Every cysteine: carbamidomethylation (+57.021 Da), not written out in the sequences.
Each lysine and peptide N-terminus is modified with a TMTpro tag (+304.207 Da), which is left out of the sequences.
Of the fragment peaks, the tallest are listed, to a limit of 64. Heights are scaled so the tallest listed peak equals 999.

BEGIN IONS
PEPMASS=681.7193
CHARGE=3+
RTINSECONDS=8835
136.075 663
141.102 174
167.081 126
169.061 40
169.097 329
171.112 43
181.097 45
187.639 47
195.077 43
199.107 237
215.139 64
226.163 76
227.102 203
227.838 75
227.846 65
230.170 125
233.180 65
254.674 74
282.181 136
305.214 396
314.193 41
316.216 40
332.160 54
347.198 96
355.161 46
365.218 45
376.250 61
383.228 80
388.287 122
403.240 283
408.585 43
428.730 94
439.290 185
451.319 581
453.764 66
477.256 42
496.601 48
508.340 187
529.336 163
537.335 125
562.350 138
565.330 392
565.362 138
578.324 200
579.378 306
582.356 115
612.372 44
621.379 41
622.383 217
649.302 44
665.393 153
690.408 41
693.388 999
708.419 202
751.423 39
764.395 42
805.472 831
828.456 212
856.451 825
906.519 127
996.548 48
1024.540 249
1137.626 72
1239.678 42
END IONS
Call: PYQYPALTPEQK, 0.99
PTMs: only the fixed ones
Molecular formula: C83[13C]14H149N17[15N]4O26
Monoisotopic mass: 2042.1334 Da
Precursor error: +1.3 ppm
Backbone bonds with an ion: 9 of 11
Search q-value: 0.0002
Organism: Homo sapiens
Observed mass: 2042.136 Da
Residues the ladder does not order: P1-Y2, P5-A6
Fragment assignments:
693.388,b3
805.472,y4
856.451,b4
136.075,Imm-Y
451.319,y1
305.214,intact tag
565.330,b2
169.097,internal PA
579.378,y2
403.240,y4^2
1024.540,b6
199.107,internal TP
828.456,a4
227.102,internal PE
708.419,y3
141.102,internal PA-28
665.393,a3
562.350,y2-17
282.181,internal PAL
906.519,y5
537.335,a2
383.228,internal PALT
226.163,y1^2
1137.626,b7
453.764,y5^2
215.139,internal LT
332.160,internal YPA
996.548,a6
355.161,internal PEQ
181.097,internal TP-18
171.112,internal TP-28
690.408,y3-18

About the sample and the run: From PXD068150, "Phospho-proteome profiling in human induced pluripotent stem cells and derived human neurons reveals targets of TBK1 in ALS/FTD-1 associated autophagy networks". The sample was obtained from Homo sapiens. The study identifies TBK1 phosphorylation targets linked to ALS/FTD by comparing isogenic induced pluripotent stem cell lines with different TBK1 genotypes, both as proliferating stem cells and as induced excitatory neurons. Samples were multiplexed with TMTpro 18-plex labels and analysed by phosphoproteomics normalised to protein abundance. Conditions of this sample: method: TMTpro 18-plex, Orbitrap HCD MS2. The protease here was trypsin. The data were collected using HCD fragmentation.